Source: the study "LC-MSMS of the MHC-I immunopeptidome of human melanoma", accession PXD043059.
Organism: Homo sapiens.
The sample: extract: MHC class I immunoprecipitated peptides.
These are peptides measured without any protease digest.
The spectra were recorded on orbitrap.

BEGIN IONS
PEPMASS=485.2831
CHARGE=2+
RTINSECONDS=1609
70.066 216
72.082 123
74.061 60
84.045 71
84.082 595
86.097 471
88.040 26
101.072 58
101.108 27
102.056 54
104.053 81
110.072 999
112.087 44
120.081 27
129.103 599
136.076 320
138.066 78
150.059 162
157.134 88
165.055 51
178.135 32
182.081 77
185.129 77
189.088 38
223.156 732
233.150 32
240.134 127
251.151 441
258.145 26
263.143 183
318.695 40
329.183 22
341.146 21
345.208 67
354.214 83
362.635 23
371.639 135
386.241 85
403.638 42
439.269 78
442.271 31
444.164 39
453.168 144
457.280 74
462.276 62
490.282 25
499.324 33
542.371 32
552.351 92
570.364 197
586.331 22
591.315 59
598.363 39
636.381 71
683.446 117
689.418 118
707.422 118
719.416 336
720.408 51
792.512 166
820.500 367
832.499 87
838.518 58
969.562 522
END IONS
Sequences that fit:
  HIKEKALM (prob. 99%)
Molecular formula: C43H76N12O11S
Theoretical neutral mass: 968.5477 Da
Explained intensity: 69%
Source protein: Armadillo repeat-containing X-linked protein 2 (ARMCX2, Q7L311)
Protein positions: 443-450
Organism: Homo sapiens
Observed mass: 968.552 Da
Order taken from the database: none
Explained peaks:
ion	m/z
immonium H	110.072
a2	223.156
immonium K-NH3	84.082
precursor	969.562
immonium L/I	86.097
b2	251.151
b7	820.500
y6	719.416
y2	263.143
a7	792.512
y1	150.059
internal-KE-H2O	240.134
b6-H2O	689.418
b6	707.422
internal-AL-CO	157.134
y7	832.499
internal-KEK	386.241
b6++	354.214
immonium M	104.053
internal-AL	185.129
internal-KEKA	457.280
b5	636.381
immonium E-H2O	84.045
b6-H2O++	345.208
y4	462.276
y5	591.315
immonium E	102.056
b5++	318.695
internal-IKEK	499.324
immonium K	101.108
internal-KE	258.145
b4-H2O	490.282
internal-EKA	329.183